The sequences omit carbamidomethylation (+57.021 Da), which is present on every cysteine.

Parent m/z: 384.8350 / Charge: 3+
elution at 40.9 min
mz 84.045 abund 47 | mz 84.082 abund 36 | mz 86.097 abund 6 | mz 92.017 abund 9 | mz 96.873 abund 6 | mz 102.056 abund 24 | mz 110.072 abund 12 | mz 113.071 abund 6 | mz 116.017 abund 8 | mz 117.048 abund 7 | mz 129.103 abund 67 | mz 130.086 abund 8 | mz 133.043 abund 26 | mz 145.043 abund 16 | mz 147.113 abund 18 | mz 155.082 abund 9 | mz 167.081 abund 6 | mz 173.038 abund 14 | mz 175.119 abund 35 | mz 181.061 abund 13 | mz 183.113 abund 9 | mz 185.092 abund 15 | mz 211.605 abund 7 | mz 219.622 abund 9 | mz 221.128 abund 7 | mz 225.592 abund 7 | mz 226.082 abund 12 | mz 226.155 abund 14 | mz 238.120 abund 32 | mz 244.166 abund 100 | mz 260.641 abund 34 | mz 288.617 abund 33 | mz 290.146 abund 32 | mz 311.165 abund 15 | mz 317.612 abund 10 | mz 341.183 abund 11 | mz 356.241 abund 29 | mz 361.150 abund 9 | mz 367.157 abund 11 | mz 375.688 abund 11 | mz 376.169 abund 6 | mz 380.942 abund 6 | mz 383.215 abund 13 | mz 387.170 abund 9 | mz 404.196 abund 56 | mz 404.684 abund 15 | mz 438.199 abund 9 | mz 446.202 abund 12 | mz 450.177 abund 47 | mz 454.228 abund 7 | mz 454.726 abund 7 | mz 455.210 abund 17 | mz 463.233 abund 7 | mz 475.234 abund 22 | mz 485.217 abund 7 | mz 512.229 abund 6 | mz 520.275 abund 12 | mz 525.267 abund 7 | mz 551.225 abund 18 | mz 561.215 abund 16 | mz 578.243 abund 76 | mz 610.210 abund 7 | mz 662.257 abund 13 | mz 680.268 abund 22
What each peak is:
mz,ion
175.119,y1 +R
290.146,y2 +D
450.177,y3 +C
225.592,y3(2+)
551.225,y4 +T
680.268,y5 +E
404.684,y6(2+) +K
455.210,y7(2+) +T
512.229,y8(2+) +N
662.257,y5-H2O
446.202,y7-H2O(2+)
226.082,b2-H2O
102.056,a1
84.045,Imm-E-H2O
84.082,Imm-K-NH3
133.043,Imm-C(cam)
Leading candidate: ENTKETCDR
Conf.: fairly confident, 90%
Modifications: only the fixed ones | Elemental formula: C43H73N15O20S | Calculated mass: 1151.4877 Da | Precursor error: -3.9 ppm | Explained intensity: 31% | Order not shown by the fragments: none

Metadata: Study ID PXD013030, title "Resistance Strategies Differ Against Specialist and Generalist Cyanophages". Sample conditions: organism: Synechococcus; treatment: cyanophage infection. Enzyme: trypsin. The instrument was Q Exactive, and the fragmentation method was HCD.